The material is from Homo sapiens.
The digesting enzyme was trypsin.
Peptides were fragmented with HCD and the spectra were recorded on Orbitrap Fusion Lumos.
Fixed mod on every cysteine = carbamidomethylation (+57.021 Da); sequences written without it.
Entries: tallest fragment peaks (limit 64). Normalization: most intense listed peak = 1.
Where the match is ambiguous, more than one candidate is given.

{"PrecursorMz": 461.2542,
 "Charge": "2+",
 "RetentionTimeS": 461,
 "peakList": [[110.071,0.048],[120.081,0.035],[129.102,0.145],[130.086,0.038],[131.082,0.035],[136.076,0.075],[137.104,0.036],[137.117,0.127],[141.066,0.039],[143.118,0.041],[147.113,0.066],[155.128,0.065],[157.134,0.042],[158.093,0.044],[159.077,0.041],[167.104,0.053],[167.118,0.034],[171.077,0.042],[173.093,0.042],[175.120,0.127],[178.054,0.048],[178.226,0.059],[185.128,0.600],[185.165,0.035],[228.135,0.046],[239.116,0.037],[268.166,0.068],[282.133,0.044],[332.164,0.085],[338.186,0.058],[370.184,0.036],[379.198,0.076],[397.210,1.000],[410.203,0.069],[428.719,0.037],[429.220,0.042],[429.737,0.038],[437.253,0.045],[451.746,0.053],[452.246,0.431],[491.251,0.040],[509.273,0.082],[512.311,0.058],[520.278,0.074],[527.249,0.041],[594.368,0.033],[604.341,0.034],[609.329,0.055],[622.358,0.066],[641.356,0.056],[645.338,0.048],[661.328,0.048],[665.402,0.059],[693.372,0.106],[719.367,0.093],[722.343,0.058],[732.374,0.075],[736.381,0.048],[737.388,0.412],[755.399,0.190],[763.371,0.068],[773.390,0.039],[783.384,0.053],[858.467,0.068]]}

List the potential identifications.
R[Label:13C(6)15N(4)]NEVLDR[Label:13C(6)15N(4)] - 99%

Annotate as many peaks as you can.
y1-18 167.12; y1 185.13; b3 410.20; p-18^2 452.25; b4 509.27; y4 512.31; a5 594.37; b5-18 604.34; b5 622.36; y5 641.36; b6-18 719.37; b6 737.39; y6 755.40